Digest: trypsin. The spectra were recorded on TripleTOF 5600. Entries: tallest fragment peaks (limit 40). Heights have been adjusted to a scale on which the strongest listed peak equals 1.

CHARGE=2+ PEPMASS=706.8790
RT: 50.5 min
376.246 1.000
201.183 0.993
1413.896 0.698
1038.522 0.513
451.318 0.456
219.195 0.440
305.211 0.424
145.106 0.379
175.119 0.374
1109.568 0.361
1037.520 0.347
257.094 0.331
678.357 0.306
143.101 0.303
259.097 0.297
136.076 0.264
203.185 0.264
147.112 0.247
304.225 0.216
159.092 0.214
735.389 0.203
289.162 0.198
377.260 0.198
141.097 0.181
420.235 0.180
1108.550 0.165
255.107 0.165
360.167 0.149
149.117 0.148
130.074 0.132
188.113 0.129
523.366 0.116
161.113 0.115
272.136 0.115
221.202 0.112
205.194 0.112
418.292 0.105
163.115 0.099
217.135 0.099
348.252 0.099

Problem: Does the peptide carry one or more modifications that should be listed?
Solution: Yes. Modification list: an iTRAQ 8-plex tag on the N-terminus.

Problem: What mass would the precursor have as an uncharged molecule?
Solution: Computed: 1411.743 Da. Method: (m/z − 1.00728) × 2.

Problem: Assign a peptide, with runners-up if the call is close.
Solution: (itraq8)-APFDLFENR (confident)

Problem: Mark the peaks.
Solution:
y1	175.119
y2-17	272.136
y2	289.162
intact tag	305.211
a1	348.252
b1	376.246
y5	678.357
b4	735.389
y8	1037.520

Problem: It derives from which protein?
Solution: Heat shock protein HSP 90-alpha (HSP90AA1, P07900), residues 347 to 355.